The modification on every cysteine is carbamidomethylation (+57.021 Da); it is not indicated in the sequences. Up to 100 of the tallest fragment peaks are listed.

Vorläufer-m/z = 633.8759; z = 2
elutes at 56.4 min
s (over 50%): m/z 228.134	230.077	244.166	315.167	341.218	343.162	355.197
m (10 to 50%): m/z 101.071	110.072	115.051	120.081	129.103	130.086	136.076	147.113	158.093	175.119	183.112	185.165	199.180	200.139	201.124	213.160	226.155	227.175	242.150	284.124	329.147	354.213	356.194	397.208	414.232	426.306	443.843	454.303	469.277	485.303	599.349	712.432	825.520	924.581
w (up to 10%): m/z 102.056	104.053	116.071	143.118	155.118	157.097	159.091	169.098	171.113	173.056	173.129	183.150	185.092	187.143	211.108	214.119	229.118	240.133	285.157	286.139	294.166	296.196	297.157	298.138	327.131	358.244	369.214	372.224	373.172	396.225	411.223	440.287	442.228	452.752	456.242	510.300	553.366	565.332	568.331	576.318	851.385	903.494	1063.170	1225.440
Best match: GGDIVLLNIQPK (near certain, 99%)
Mods: none
Formula: C57H99N15O17
Precursor error: +2.3 ppm
Intensity explained: 57%
Neutral mass: 1265.737 Da
Stretches of unproven order: none
Annotated peaks: 230.077 = b3; 315.167 = a4; 244.166 = y2; 341.218 = int. LLN; 355.197 = y3-NH3; 343.162 = b4; 129.103 = y1-H2O; 825.520 = y7; 147.113 = y1; 712.432 = y6; 354.213 = y3-H2O; 115.051 = b2; 924.581 = y8; 599.349 = y5; 414.232 = a5; 454.303 = int. LLNI; 130.086 = y1-NH3; 469.277 = int. LNIQ; 226.155 = y2-H2O; 101.071 = imm(Q); 485.303 = y4; 356.194 = int. NIQ; 442.228 = b5; 440.287 = int. VLLN; 372.224 = y3; 568.331 = y10-NH3 2+; 286.139 = int. GDI

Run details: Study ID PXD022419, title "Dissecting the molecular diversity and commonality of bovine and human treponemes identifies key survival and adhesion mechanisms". Experimental condition: material: cell pellet. enzyme=trypsin. Spectra were acquired on Q Exactive.